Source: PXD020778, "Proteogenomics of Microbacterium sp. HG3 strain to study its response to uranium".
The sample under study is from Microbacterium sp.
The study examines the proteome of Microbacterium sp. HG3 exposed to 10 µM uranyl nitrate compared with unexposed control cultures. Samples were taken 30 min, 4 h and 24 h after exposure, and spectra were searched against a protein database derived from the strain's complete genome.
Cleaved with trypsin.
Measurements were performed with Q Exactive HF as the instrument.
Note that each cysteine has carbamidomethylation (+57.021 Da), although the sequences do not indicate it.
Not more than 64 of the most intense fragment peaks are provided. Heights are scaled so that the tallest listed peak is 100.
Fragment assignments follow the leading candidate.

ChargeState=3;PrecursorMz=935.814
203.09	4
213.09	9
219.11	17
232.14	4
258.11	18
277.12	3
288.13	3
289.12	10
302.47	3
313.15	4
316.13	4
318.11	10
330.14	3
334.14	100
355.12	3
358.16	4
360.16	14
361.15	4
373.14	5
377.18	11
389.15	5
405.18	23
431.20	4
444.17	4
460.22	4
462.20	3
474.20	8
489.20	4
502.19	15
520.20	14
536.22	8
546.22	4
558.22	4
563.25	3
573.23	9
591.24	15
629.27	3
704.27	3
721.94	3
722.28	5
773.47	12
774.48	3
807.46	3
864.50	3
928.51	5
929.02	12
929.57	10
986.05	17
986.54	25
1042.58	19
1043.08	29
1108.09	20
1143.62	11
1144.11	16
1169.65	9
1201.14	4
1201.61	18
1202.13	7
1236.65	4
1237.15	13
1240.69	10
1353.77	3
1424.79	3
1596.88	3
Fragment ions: 232.14 y2 +GR, 773.47 y7, 929.57 y8 +R, 807.46 y16 2+, 928.51 y18 2+ +EI, 986.05 y19 2+ +D, 1042.58 y20 2+ +L, 1108.09 y21 2+ +M, 1143.62 y22 2+ +A, 1201.14 y23 2+ +D, 1236.65 y24 2+ +A, 334.14 b3 +GEF, 405.18 b4 +A, 520.20 b5 +D, 591.24 b6 +A, 722.28 b7 +M, 1169.65 y11-NH3, 1240.69 y12-NH3, 1353.77 y13-NH3, 1424.79 y14-NH3, 1596.88 y16-NH3, 316.13 b3-H2O, 502.19 b5-H2O, 573.23 b6-H2O, 704.27 b7-H2O, 377.18 a4, 203.09 int(AM), 219.11 int(FA), 258.11 int(ADA), 277.12 int(EF), 318.11 int(DAM), 358.16 int(LDE), 360.16 int(MLD), 389.15 int(ADAM), 431.20 int(DAML), 489.20 int(MLDE), 986.54 y19 2+ iso1, 1043.08 y20 2+ iso1
Peptide matches:
1. GEFADAMLDEIATALAGAERPFLLAGR (good, 90%)
Calculated monoisotopic mass: 2804.4167 Da | Matched intensity: 75%